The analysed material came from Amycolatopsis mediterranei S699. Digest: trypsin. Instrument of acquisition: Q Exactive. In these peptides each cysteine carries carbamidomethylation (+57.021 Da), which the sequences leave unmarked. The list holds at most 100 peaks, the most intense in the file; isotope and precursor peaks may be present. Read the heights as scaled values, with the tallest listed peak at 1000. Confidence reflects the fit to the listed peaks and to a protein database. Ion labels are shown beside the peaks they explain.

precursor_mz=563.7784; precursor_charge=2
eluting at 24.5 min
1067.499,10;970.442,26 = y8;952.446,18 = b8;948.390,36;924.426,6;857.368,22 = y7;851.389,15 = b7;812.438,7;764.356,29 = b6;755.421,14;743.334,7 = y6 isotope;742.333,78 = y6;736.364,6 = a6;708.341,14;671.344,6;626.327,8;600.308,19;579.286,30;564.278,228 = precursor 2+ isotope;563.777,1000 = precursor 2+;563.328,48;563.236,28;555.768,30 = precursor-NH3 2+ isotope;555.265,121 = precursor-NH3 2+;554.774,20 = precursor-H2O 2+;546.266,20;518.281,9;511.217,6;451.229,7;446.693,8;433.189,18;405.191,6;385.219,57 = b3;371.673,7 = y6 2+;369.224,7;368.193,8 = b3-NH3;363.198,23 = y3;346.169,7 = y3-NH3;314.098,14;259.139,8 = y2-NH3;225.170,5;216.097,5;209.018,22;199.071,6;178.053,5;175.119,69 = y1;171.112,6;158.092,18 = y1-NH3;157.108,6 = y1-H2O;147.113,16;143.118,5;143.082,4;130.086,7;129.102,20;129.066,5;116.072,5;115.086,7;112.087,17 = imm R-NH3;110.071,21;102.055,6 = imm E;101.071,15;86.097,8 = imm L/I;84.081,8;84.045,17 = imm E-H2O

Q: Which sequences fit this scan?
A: RLDYSESTR
Match confidence: 0.99

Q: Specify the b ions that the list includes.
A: b3, b6, b7 and b8.

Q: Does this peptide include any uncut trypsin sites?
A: 1, namely after R1.

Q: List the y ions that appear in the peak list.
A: y1, y3, y6, y7 and y8.

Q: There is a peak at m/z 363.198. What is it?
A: The peak at m/z 363.198 is assigned to y3, which represents the last 3 residues (STR), charge 1+.